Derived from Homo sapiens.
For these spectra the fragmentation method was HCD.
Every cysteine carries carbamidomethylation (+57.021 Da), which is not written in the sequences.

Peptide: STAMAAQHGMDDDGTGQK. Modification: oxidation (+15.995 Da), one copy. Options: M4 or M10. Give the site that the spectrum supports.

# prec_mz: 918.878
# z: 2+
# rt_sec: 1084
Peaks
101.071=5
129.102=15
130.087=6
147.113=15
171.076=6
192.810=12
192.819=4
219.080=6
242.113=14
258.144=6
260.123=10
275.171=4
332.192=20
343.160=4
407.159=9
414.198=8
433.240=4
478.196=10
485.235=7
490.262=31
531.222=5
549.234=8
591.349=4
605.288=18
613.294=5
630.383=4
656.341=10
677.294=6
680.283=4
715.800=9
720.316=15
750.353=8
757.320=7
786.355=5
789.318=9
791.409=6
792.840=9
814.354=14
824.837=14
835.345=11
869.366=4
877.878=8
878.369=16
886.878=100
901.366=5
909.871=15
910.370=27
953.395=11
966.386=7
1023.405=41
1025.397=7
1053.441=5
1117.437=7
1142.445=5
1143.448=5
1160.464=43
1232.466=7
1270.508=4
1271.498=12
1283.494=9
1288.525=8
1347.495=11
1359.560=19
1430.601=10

Take y10 at 1023.405, y11 at 1160.464 and y13 at 1359.560: this evidence fits M4 and not M10. The modification resides on M4; written in full, STAM[+15.9949]AAQHGMDDDGTGQK.

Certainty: 99%
Fragment matches: imm(Q) (101.07) | y1-18 (129.10) | y1-17 (130.09) | y1 (147.11) | b2-18 (171.08) | internal AM[+15.9949] (219.08) | b3-18 (242.11) | y2-17 (258.14) | b3 (260.12) | y2 (275.17) | y3 (332.19) | b4-64 (343.16) | b4 (407.16) | b5-64 (414.20) | y4 (433.24) | b5 (478.20) | b6-64 (485.24) | y5 (490.26) | b6-18 (531.22) | b6 (549.23) | y6 (605.29) | b7-64 (613.29) | b7 (677.29) | y13^2+ (680.28) | y14^2+ (715.80) | y7 (720.32) | b8-64 (750.35) | y15-64^2+ (757.32) | a8 (786.36) | y15^2+ (789.32) | y16-64^2+ (792.84) | b8 (814.35) | y16^2+ (824.84) | y8 (835.35) | prec-64^2+ (886.88) | prec-18^2+ (909.87) | prec-17^2+ (910.37) | y9 (966.39) | y10 (1023.41) | b11-64 (1053.44) | b11 (1117.44) | y11-18 (1142.45) | y11-18 13C (1143.45) | y11 (1160.46) | b12 (1232.47) | y12-18 (1270.51) | y12-17 (1271.50) | b13-64 (1283.49) | y12 (1288.53) | b13 (1347.50) | y13 (1359.56) | y14 (1430.60)